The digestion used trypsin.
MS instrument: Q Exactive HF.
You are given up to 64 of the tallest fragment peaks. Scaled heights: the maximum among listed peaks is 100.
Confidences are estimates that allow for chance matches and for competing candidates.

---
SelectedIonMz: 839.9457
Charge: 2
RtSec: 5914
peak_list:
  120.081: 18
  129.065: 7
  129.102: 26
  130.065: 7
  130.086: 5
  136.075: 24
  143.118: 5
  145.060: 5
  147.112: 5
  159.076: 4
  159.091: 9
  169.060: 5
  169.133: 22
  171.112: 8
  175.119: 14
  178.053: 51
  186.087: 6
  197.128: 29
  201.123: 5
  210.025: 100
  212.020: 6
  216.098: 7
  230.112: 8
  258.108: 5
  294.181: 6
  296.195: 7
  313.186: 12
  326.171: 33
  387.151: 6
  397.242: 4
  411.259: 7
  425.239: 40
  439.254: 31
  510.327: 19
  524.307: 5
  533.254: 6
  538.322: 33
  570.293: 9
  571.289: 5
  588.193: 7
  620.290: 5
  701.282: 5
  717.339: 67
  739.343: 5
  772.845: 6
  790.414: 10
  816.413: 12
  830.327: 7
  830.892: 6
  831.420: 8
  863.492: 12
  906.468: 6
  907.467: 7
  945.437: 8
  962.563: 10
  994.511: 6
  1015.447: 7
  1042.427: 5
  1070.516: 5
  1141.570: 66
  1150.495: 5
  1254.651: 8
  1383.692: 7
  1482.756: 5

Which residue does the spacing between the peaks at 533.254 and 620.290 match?
Observed 87.036, residue mass 87.032, matched to serine (S).

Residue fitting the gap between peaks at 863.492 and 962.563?
The distance between the peaks is 99.071, which fits the residue mass of valine (V), 99.068.

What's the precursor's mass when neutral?
The m/z less the proton mass (1.00728), all multiplied by 2, is 1677.877 Da.

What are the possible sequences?
1. VPVELPVEVPSKQEE (prob. 99%)

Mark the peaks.
y4 = 533.254, y5 = 620.290, y6 = 717.339, y7 = 816.413, y8 = 945.437, y10 = 1141.570, y10++ = 571.289, y11 = 1254.651, y12 = 1383.692, y13 = 1482.756, y14++ = 790.414, b2 = 197.128, b3 = 296.195, b4 = 425.239, b5 = 538.322, b8 = 863.492, b9 = 962.563, y3-H2O = 387.151, a2 = 169.133, a4 = 397.242, a5 = 510.327, prec-NH3++ = 831.420, QE-CO internal = 230.112, QE internal = 258.108, PSK internal = 313.186, PVE internal = 326.171, PVEL internal = 439.254